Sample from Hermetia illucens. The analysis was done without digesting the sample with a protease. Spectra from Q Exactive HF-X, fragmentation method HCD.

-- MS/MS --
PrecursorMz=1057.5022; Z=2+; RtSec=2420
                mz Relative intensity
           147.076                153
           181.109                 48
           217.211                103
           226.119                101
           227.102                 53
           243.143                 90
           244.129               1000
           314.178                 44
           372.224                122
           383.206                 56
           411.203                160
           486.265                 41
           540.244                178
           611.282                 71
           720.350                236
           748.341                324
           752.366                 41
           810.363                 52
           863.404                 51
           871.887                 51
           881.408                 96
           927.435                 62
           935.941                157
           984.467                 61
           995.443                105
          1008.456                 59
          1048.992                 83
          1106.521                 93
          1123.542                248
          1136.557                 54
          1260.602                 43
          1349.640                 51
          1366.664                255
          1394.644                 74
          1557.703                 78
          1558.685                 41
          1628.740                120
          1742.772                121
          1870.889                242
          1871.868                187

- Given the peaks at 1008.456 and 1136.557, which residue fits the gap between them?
  The separation is 128.101, consistent with lysine (K) at residue mass 128.095.

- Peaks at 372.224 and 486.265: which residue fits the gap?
  The peaks are 114.041 apart, matching asparagine (N) with residue mass 114.043.

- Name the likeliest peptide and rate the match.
  [-17.0265]-QWIEAHPYKEEYANKPQ
ID confidence: 99%

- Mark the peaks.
  244.129 y2; 748.341 b6; 1366.664 y11; 1870.889 b15; 720.350 a6; 540.244 b4; 411.203 b3; 935.941 b15++; 147.076 y1; 372.224 y3; 1742.772 b14; 1628.740 b13; 226.119 y2-H2O; 243.143 int NK; 1048.992 parent-NH3++; 1557.703 b12; 1394.644 b11; 611.282 b5; 927.435 b15-NH3++; 984.467 b16++; 1008.456 b8; 383.206 a3; 1136.557 b9; 227.102 y2-NH3; 810.363 int PYKEEY; 1349.640 y11-NH3; 871.887 b14++; 752.366 y12++; 486.265 y4

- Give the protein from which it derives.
  Pupal cuticle protein Edg-78E (HERILL_LOCUS13158, A0A7R8V0P3), residues 116 to 132 (other genes whose proteins hold it: 1).

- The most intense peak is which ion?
  The identity of the m/z 244.129 peak is y2: the last 2 residues (PQ), charge 1+.

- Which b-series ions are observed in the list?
  b3, b4, b5, b6, b8, b9, b11, b12, b13, b14, b15 and b16.

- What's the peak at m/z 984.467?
  That peak, m/z 984.467, is b16++: the first 16 residues (QWIEAHPYKEEYANKP), charge 2+.